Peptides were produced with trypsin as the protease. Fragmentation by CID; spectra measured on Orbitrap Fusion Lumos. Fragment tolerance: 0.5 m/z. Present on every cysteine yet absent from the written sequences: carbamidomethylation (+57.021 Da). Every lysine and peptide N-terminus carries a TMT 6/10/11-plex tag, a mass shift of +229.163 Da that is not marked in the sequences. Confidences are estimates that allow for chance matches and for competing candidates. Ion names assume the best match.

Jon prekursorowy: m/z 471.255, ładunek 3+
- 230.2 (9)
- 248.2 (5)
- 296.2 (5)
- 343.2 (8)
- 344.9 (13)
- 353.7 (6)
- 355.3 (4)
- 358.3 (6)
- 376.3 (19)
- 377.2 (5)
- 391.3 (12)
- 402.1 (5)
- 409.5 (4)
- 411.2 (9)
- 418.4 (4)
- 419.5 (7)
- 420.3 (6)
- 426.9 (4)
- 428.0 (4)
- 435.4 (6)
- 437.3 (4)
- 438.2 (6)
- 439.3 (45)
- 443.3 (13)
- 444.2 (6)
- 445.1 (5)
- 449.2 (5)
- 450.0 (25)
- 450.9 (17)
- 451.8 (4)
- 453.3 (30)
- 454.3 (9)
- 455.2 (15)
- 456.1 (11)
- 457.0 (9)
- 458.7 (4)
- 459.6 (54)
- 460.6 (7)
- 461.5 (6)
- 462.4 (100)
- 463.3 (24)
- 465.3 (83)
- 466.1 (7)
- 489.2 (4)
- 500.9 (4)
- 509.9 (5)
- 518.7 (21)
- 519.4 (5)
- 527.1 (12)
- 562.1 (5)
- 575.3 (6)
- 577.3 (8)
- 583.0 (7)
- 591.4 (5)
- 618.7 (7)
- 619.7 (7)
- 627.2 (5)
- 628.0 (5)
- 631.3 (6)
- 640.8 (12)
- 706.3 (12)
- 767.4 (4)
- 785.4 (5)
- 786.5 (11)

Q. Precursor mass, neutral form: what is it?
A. Taking the proton mass 1.00728 off the m/z and then multiplying by 3 gives 1410.743 Da.

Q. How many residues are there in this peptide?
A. Peptide length = 8 residues.

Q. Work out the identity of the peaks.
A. y1 +K = 376.3 | y2 +S = 463.3 | y3 +Q = 591.4 | b3 +M(ox)VT = 577.3 | b5^2+ +ED = 411.2 | y1-H2O = 358.3 | b4-H2O^2+ or y4-H2O^2+ = 344.9 | b7^2+ or y7^2+ = 518.7 | y4 or b4 = 706.3 | parent-H2O^3+ = 465.3

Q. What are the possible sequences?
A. M(ox)VTEDQSK
Reliability: 99%
Could also be: none

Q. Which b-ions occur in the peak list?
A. b3 and b5.